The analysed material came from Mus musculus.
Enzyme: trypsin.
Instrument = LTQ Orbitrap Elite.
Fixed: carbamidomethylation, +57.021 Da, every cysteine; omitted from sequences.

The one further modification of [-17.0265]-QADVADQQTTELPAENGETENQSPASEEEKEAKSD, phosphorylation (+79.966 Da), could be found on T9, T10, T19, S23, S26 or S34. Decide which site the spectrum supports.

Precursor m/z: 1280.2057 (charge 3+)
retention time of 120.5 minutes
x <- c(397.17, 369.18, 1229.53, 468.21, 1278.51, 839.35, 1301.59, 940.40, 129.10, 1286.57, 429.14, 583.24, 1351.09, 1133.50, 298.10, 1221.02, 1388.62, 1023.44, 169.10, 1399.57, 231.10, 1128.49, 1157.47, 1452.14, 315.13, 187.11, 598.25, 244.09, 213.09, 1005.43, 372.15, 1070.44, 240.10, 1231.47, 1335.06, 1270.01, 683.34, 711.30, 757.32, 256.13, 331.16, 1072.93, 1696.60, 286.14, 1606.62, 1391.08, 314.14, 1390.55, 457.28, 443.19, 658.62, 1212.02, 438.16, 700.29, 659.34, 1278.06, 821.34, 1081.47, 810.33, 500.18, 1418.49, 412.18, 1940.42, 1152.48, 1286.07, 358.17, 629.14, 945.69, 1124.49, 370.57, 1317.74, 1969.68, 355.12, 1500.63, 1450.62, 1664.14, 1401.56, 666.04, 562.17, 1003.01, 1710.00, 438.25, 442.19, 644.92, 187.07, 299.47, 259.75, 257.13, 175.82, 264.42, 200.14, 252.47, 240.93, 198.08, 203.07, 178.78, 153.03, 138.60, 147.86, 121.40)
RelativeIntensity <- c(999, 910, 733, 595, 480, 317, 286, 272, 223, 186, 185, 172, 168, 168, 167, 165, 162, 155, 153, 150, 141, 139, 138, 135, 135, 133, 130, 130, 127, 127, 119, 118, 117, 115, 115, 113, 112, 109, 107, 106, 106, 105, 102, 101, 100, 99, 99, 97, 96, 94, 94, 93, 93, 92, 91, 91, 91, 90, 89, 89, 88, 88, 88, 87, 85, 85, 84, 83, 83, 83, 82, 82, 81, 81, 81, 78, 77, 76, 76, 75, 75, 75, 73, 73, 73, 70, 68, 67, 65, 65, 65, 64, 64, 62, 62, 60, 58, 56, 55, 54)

Putting the modification on S34 matches y3 at 429.14, y4 at 500.18 and y6 at 757.32; putting it on S26 does not. The ion evidence from y3 at 429.14, y6 at 757.32 and y10 at 1231.47 matches a modified S34 and not a modification on S23. Putting the modification on S34 matches y3 at 429.14, y6 at 757.32 and y10 at 1231.47; putting it on T19 does not. Answer: S34 ([-17.0265]-QADVADQQTTELPAENGETENQSPASEEEKEAKS[+79.9663]D).

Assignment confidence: 99%
Fragment annotation: 429.14 y3, 500.18 y4, 757.32 y6, 1231.47 y10, 1399.57 y12, 700.29 y12^2, 1072.93 y19^2, 1278.51 y23^2, 1335.06 y24^2, 1500.63 y27^2, 298.10 b3, 397.17 b4, 468.21 b5, 583.24 b6, 711.30 b7, 839.35 b8, 940.40 b9, 203.07 y2-H3PO4, 331.16 y3-H3PO4, 659.34 y6-H3PO4, 1133.50 y10-H3PO4, 1301.59 y12-H3PO4, 1388.62 y13-H3PO4, 1229.53 y23-H3PO4^2, 1270.01 y23-NH3^2, 1286.07 y24-H3PO4^2, 1391.08 y25-NH3^2, 821.34 b8-H2O, 1023.44 b10-H2O, 1152.48 b11-H2O, 369.18 a4, 169.10 internal-PA, 187.07 internal-AD, 200.14 internal-AK, 213.09 internal-TE-H2O, 231.10 internal-TE, 244.09 internal-DQ, 256.13 internal-SPA, 257.13 internal-QQ, 286.14 internal-ADV, 315.13 internal-ADQ, 358.17 internal-QQT, 372.15 internal-DQQ, 412.18 internal-PAEN, 443.19 internal-ADQQ, 457.28 internal-KEAK, 598.25 internal-PAENGE, 1286.57 y24-H3PO4^2 isotope